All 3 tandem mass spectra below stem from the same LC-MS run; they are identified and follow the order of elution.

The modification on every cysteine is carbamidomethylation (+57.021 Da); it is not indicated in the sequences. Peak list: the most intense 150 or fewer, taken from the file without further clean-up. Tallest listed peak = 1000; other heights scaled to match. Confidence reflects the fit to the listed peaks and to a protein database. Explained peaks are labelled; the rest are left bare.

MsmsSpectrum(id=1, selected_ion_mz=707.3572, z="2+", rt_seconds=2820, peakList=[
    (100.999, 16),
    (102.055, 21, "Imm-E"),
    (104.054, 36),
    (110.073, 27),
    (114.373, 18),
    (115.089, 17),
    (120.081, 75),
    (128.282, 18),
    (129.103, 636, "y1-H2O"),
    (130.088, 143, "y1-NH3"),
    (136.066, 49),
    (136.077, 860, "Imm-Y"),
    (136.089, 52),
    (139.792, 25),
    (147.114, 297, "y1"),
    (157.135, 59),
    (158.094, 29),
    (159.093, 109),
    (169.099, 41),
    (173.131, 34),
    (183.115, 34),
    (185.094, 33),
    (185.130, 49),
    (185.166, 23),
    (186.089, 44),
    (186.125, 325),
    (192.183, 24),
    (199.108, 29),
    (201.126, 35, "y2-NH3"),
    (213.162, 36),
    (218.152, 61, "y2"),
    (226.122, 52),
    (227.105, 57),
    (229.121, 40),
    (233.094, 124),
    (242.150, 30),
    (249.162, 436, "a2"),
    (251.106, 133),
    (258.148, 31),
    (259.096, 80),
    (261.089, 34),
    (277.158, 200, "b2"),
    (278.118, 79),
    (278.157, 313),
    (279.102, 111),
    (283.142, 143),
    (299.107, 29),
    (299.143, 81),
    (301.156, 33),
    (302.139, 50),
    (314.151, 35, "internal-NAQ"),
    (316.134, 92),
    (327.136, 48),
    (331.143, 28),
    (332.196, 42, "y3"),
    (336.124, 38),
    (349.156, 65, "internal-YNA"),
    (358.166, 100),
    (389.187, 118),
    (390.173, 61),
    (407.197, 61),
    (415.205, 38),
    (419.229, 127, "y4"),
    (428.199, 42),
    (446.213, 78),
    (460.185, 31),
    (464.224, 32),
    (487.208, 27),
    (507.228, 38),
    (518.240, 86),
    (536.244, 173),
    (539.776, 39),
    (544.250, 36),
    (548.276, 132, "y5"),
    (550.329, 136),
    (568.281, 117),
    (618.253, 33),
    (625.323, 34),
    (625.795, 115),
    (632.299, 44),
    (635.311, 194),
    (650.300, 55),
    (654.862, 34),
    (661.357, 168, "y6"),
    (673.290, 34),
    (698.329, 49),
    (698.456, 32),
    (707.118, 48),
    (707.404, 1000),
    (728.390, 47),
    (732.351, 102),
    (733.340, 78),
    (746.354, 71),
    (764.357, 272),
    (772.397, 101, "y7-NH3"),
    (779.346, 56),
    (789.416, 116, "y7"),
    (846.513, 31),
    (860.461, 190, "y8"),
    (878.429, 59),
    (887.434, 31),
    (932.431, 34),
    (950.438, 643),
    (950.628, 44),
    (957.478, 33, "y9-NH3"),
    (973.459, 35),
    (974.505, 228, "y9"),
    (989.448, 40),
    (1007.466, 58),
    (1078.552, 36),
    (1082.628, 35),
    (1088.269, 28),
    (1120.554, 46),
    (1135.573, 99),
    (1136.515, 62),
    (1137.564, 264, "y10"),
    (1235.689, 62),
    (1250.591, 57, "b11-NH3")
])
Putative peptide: LYYNAQLESNAK 99%
Modifications: none
Bond coverage: 10 of 11

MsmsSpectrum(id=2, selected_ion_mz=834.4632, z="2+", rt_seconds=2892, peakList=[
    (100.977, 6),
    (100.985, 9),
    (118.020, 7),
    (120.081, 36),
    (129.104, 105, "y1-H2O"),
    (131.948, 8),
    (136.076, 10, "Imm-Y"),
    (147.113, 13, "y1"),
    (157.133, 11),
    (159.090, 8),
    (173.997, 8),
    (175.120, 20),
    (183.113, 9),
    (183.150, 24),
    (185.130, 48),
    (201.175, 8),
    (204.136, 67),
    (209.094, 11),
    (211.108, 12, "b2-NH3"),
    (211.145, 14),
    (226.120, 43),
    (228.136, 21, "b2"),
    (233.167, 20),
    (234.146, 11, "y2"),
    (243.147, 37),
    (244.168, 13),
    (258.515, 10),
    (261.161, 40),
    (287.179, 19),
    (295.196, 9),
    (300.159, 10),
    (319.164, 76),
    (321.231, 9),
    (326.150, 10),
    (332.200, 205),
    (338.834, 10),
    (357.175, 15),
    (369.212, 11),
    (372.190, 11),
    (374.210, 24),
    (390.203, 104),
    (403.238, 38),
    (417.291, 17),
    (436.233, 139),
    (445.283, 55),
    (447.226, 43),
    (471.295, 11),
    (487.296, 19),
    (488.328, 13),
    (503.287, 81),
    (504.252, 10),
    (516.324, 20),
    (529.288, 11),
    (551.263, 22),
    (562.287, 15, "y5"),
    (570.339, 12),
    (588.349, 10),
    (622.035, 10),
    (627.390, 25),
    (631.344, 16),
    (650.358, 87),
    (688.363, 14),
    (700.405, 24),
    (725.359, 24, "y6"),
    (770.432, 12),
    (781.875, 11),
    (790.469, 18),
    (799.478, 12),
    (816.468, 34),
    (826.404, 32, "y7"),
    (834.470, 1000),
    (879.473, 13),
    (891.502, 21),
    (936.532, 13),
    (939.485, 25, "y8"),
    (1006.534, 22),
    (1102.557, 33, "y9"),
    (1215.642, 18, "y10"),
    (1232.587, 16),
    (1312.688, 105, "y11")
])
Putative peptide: INKPIYLTYQAESK 90%
Modifications: none
Bond coverage: 10 of 13

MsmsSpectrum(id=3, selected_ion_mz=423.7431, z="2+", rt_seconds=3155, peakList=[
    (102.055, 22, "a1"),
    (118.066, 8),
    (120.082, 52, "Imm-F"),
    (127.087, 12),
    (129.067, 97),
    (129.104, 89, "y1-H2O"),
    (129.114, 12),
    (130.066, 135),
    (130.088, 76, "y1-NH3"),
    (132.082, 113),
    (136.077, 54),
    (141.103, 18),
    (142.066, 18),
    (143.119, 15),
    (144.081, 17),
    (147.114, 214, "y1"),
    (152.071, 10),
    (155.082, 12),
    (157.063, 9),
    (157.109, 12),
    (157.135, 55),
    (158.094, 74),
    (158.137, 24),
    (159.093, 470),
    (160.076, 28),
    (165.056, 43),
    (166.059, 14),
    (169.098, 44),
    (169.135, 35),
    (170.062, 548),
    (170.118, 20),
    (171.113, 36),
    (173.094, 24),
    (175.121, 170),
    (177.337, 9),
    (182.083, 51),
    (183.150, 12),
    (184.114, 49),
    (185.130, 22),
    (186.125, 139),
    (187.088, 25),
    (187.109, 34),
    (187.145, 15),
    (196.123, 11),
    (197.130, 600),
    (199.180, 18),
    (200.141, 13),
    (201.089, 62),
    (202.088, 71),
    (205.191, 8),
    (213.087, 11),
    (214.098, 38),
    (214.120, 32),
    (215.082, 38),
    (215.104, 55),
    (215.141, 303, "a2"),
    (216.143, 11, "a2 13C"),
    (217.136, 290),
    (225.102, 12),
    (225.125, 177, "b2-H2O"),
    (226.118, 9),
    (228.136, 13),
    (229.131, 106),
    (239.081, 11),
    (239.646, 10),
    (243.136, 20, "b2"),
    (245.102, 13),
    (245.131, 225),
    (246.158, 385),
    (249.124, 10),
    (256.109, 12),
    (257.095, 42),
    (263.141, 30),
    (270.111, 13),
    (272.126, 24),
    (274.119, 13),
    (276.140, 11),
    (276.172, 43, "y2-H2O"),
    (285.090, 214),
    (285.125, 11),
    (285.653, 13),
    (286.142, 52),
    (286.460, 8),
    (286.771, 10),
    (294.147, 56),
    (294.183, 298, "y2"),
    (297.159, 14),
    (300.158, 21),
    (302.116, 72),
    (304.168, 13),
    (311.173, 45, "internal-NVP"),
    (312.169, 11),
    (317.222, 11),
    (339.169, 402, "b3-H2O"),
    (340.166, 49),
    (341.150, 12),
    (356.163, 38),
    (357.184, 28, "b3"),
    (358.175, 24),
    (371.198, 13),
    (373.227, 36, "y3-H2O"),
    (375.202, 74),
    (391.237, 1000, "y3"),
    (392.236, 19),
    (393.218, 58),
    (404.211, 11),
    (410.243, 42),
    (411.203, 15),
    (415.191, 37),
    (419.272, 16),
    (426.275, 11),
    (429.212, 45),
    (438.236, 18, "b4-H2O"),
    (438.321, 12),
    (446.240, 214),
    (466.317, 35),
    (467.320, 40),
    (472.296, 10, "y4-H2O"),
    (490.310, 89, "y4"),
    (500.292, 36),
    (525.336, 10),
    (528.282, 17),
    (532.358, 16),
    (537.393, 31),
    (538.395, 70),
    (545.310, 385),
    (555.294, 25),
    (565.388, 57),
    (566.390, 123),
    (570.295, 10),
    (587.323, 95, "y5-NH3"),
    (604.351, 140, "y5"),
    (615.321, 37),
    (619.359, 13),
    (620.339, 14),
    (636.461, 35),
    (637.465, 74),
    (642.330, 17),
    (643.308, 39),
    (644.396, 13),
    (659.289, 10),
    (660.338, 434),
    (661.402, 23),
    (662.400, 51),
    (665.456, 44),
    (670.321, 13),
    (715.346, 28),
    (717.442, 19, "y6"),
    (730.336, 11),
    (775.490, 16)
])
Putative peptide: EINVPFK 99%
Modifications: none
Bond coverage: 6 of 6

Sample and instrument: Protein digestion was performed with trypsin. Measured on Orbitrap Fusion Lumos (HCD).